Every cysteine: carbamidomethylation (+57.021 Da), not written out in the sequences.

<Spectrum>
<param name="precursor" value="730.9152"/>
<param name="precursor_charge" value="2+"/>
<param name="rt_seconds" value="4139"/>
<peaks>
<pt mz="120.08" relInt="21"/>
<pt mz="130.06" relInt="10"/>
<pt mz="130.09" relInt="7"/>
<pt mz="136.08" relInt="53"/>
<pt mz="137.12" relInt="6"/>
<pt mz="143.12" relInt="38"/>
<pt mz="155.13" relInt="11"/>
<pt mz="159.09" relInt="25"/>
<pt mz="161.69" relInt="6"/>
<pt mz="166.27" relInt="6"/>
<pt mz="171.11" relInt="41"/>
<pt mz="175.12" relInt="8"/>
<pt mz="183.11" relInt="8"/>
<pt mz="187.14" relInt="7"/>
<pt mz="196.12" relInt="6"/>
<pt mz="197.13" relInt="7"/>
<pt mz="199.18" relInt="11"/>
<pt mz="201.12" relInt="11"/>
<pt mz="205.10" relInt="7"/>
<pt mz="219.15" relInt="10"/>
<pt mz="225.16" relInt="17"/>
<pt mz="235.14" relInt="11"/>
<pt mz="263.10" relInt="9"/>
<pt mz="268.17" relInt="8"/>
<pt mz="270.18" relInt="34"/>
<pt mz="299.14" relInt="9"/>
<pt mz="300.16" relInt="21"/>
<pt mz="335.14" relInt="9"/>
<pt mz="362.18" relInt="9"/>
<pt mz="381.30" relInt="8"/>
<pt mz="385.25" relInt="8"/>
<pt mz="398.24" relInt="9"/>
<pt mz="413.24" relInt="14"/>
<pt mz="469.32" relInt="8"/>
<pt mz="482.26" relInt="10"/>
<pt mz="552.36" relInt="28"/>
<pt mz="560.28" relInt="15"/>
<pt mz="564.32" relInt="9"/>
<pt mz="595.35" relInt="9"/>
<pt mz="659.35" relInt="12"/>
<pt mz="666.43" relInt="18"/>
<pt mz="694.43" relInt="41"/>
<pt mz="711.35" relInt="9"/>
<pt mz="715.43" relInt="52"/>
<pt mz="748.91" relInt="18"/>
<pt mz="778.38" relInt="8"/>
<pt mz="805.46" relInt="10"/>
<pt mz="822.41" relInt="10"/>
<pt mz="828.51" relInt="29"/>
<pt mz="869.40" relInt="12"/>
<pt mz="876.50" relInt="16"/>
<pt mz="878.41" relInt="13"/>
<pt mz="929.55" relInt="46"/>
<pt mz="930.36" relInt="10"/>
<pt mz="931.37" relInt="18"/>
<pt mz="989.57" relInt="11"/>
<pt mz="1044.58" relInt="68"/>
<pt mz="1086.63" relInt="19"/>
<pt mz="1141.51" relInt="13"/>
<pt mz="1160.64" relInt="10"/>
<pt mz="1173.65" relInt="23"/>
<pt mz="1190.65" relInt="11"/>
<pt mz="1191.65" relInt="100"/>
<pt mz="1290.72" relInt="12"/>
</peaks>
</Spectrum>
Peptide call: GLVFDTLYGNLLK[Label:13C(6)15N(2)] - 99%
Elemental formula: C63[13C]6H109N13[15N]2O19 | Theoretical neutral mass: 1459.8166 Da | Mass error: -0.5 ppm | Share of listed intensity explained: 53% | Bond coverage: 9 of 12 | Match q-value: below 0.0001 | Source protein: Cytosolic purine 5'-nucleotidase (NT5C2, P49902) | Organism: Homo sapiens | Measured neutral mass: 1459.816 Da | Stretches of unproven order: G1-L2, G9-N10
Peak identities: 120.08 [F immonium], 136.08 [Y immonium], 137.12 [y1-18], 143.12 [a2], 155.13 [y1], 171.11 [b2], 270.18 [b3], 335.14 [internal-YGN], 362.18 [internal-VFD], 381.30 [y3], 398.24 [internal-GNLL], 552.36 [y5], 715.43 [y6], 828.51 [y7], 929.55 [y8], 1044.58 [y9], 1173.65 [y10-18], 1191.65 [y10], 1290.72 [y11]

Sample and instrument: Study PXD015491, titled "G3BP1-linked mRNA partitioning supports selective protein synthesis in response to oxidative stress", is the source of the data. Material from Homo sapiens was analysed. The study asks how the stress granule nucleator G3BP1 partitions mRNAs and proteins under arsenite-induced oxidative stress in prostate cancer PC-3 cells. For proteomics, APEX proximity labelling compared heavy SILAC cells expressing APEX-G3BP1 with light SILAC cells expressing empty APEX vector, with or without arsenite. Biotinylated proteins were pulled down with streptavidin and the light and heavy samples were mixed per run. Experimental condition: strain: PC-3; material: cells; extract: streptavidin pull-down of APEX-biotinylated proteins; silac mix: light empty-vector APEX control and heavy APEX-G3BP1. Proteins were digested with trypsin. Note that the data were acquired on Orbitrap Fusion Lumos with HCD fragmentation.